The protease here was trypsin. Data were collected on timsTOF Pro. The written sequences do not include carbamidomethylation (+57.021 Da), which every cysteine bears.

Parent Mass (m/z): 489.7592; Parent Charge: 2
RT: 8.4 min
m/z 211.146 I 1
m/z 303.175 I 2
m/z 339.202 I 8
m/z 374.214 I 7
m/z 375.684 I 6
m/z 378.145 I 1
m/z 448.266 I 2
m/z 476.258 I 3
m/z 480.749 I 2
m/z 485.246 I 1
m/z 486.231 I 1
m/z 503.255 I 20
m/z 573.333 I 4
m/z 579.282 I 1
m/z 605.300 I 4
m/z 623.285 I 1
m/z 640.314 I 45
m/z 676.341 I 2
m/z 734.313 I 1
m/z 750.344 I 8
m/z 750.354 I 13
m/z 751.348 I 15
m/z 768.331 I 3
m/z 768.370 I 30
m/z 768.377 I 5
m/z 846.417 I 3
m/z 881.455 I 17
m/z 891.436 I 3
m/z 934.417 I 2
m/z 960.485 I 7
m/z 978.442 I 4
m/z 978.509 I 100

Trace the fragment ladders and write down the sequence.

The 2+ precursor at m/z 489.7592 corresponds to a neutral mass of 977.504 Da.

y series, read from the C-terminus, beginning at water plus a proton (19.018):
y(n) 303.175: +284.157 = possibly Q + R
y(n) 374.214: +71.039 = A
y(n) 503.255: +129.041 = E
y(n) 640.314: +137.059 = H
y(n) 768.377: +128.063 = Q
y(n) 881.455: +113.078 = L/I
Intact peptide (MH+) less the final y ion: 97.06 = P

b ions read from the N-terminal end; the starting point is a proton (1.007):
b2 211.146: +210.139 = possibly L/I + P
b3 339.202: +128.056 = Q
b4 476.258: +137.056 = H
b5 605.300: +129.042 = E
b6 676.341: +71.041 = A
MH+ less water exceeds the last b ion by 284.16, corresponding to possibly Q + R

What the steps support is PLQHEA<284.157>; they leave the rest open. Each L may be isoleucine.

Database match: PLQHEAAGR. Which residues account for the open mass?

- AGR: calculated 284.160, observed 284.157
Total: 977.504 Da calculated, 977.504 Da from the precursor.

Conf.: confident
Marked peaks: 211.146 (b2), 303.175 (y3), 339.202 (b3), 374.214 (y4), 375.684 (y7-H2O++), 448.266 (a4), 476.258 (b4), 480.749 (p-H2O++), 485.246 (y5-H2O), 486.231 (y5-NH3), 503.255 (y5), 605.300 (b5), 623.285 (y6-NH3), 640.314 (y6), 676.341 (b6), 750.354 (y7-H2O), 751.348 (y7-NH3), 768.377 (y7), 881.455 (y8), 978.509 (p)